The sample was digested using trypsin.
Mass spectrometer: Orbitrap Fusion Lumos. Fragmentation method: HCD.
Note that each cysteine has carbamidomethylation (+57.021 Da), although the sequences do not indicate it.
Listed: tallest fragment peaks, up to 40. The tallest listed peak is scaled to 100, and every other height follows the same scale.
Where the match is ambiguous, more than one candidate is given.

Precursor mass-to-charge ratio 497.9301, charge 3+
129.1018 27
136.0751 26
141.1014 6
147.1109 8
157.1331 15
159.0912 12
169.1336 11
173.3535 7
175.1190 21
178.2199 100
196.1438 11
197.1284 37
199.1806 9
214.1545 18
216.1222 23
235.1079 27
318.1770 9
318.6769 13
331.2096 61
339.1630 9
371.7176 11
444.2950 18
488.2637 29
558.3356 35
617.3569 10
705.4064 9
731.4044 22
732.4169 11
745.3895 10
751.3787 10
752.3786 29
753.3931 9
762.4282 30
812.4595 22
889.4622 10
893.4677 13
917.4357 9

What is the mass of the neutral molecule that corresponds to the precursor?
1490.768 Da [(m/z − 1.00728) × 3].

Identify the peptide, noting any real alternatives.
QLDK[GG]MGFNIGVR (confidence 0.99)

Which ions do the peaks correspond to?
331.2096 y3, 558.3356 y5, 762.4282 y7, 175.1190 y1, 444.2950 y4, 214.1545 a2, 893.4677 y8, 339.1630 b3-H2O, 705.4064 y6

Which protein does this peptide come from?
Trafficking protein particle complex subunit 3 (TRAPPC3, O43617), residues 43 to 54.